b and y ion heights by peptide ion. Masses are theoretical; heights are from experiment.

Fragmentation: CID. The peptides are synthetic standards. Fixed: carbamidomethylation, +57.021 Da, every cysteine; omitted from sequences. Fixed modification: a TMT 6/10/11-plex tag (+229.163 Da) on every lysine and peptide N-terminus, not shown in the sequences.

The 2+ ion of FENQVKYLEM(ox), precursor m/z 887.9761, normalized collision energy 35
377.239	3	b1
506.281	7	b2
571.243	1	y4
602.858	16	b6^2
620.324	3	b3
684.390	23	b7^2
740.932	37	b8^2
748.383	6	b4
805.453	100	b9^2
847.451	25	b5
928.501	5	y5
1027.570	3	y6
1155.628	1	y7
1204.709	4	b6
1269.671	4	y8
1367.772	2	b7
1398.714	2	y9
1480.856	2	b8

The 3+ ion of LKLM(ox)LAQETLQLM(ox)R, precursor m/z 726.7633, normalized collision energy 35
537.362	50	b5^2
572.880	100	b6^2
636.909	50	b7^2
700.512	100	b2
701.431	50	b8^2
777.429	50	y6
872.526	50	b11^2

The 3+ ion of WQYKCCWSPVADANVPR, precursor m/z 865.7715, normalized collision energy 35
272.172	3	y2
416.250	5	b1
469.756	1	y9^2
485.283	1	y4
513.272	1	y10^2
532.818	6	b4^2
544.308	7	b2
556.320	61	y5
606.312	1	y11^2
612.834	5	b5^2
671.347	6	y6
686.327	1	y12^2
692.849	19	b6^2
707.371	6	b3
742.384	11	y7
766.343	2	y13^2
785.889	30	b7^2
829.405	59	b8^2
841.453	8	y8
877.931	2	b9^2
927.465	15	b10^2
938.505	45	y9
944.972	8	y14^2
962.984	7	b11^2
1020.497	100	b12^2
1025.537	23	y10
1026.503	22	y15^2
1056.016	5	b13^2
1064.629	5	b4
1090.533	17	y16^2
1113.037	22	b14^2
1162.571	12	b15^2
1211.098	6	b16^2
1211.617	12	y11
1224.660	2	b5
1371.647	4	y12
1384.691	1	b6
1531.678	2	y13
1570.770	1	b7
1657.802	2	b8